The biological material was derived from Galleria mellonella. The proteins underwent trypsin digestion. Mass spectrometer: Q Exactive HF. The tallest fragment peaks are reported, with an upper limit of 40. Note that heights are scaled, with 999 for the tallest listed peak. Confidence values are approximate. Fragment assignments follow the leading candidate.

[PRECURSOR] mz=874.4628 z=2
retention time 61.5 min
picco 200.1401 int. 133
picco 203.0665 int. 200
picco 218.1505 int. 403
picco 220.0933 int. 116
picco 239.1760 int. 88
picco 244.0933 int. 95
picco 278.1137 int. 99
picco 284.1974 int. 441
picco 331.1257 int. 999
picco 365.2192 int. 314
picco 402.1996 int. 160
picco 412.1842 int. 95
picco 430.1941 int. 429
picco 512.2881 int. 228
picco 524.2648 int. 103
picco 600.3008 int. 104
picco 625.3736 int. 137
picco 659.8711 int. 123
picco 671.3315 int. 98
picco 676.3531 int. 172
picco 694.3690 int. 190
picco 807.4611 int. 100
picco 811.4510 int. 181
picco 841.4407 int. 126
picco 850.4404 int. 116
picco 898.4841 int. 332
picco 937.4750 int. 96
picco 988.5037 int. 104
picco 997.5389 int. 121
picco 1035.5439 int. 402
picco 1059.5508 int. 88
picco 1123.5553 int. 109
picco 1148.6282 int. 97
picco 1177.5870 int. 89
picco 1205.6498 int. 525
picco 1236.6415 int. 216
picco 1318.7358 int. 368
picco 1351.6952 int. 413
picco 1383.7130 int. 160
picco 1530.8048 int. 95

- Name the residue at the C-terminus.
  That is lysine (K).

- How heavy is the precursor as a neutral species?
  That works out to 1746.911 Da: (m/z − 1.00728) × 2.

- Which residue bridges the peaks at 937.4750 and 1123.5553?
  The two peaks differ by 186.0803; this matches tryptophan (W), residue mass 186.0793.

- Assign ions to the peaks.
  200.14 y2-H2O
203.07 b2
218.15 y2
244.09 int. DQ
284.20 int. LGL
331.13 b3
365.22 y3
402.20 a4
412.18 b4-H2O
430.19 b4
512.29 y4
524.26 int. LHSW
600.30 b6
625.37 y5
659.87 y11^2+
811.45 y6
850.44 b8
898.48 y7
937.48 b9
1035.54 y8
1123.56 b10
1148.63 y9
1205.65 y10
1236.64 b11
1318.74 y11
1383.71 b12

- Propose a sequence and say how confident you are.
  - SDQVLGLHSWLFFAK [99%]

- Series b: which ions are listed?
  b2, b3, b4, b6, b8, b9, b10, b11 and b12.

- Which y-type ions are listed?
  y2, y3, y4, y5, y6, y7, y8, y9, y10 and y11.

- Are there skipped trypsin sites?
  No.

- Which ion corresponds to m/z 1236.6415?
  The ion observed at m/z 1236.6415 is b11. It represents the first 11 residues (SDQVLGLHSWL), charge 1+.